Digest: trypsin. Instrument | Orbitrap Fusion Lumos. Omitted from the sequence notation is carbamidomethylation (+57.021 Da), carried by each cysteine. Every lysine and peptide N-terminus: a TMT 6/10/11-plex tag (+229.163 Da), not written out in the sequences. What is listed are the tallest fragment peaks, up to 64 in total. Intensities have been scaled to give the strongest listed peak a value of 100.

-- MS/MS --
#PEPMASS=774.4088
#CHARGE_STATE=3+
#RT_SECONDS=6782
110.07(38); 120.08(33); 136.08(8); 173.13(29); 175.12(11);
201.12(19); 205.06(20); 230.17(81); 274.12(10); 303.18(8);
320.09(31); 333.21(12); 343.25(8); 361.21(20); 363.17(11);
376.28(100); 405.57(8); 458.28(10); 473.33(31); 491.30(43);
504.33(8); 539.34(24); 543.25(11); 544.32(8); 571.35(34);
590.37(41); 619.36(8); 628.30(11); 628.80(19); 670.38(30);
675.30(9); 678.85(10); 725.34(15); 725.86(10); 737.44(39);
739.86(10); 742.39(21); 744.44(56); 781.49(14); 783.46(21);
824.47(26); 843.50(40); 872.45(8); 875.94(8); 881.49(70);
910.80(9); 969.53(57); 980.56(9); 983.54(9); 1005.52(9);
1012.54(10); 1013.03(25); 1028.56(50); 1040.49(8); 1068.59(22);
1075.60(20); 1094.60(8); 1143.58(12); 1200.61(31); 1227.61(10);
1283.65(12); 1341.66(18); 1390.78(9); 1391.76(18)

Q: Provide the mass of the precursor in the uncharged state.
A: 2320.205 Da, from (m/z − 1.00728) × 3.

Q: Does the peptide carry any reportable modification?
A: No reportable modification.

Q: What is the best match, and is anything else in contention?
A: {"MPLPLSDEDNHVTVLQAGR": "99%"}

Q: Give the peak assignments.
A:
ion	m/z
immonium H	110.07
y1	175.12
cleaved tag	230.17
y3	303.18
a1	333.21
b1	361.21
y5	544.32
b3	571.35
b11^2	739.86
y7	744.44
b5	781.49
y8	843.50
y16^2	875.94
y9	980.56
b7	983.54
y10	1094.60
b9	1227.61
b10	1341.66

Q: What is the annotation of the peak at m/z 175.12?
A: m/z 175.12 is assigned as y1, that is, the last residue (R), charge 1+.

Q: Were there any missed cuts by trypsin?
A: Missed cleavages: none.

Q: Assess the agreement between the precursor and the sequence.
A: The error is -0.1 ppm relative to the theoretical m/z of 774.4089.

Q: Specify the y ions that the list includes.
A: y1, y3, y5, y7, y8, y9, y10 and y16.